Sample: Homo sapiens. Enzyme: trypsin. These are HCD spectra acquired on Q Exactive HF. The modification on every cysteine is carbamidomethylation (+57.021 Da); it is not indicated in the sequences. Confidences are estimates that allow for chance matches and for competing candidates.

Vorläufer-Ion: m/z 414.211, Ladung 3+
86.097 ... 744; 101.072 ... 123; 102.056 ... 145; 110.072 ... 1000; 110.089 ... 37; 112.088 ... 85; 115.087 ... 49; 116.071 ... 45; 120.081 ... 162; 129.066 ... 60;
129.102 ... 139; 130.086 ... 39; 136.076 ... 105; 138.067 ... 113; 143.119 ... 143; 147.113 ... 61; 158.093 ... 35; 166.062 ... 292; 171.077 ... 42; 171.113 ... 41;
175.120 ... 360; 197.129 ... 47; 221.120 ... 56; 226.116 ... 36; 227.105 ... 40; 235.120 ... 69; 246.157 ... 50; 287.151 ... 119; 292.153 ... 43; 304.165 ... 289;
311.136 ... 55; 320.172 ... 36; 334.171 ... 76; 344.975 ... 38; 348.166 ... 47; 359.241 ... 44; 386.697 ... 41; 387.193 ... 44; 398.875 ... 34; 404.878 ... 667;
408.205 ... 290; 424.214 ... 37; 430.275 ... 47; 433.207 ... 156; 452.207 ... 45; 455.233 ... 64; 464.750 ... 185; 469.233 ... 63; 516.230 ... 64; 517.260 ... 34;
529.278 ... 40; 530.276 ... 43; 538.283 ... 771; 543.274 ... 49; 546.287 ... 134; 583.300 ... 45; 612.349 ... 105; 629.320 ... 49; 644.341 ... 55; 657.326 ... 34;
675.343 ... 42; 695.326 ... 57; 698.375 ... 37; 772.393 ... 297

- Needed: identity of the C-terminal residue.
  Arginine, symbol R.

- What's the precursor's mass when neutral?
  From (m/z − 1.00728) × 3 we get 1239.611 Da.

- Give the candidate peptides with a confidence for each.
  (fo)-HFRPELEER
P(correct): 85%

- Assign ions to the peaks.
  imm(L/I)	86.097
imm(E)	102.056
imm(H)	110.072
imm(R-17)	112.088
imm(F)	120.081
a(1)	138.067
y(1)-17	158.093
b(1)	166.062
y(1)	175.120
b(3)-18^2	226.116
internal PE	227.105
b(3)^2	235.120
y(2)	304.165
b(5)^2	348.166
y(6)^2	386.697
prec-18^3	408.205
y(3)	433.207
b(3)-17	452.207
y(7)^2	464.750
b(3)	469.233
y(8)-18^2	529.278
internal FRPE	530.276
y(8)^2	538.283
y(4)	546.287
y(5)-18	657.326
y(5)	675.343
b(5)	695.326
y(6)	772.393

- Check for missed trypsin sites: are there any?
  Zero missed sites.

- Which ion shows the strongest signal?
  Identity of m/z 110.072: imm(H) - the immonium ion of histidine.

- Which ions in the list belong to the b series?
  b1, b3 and b5.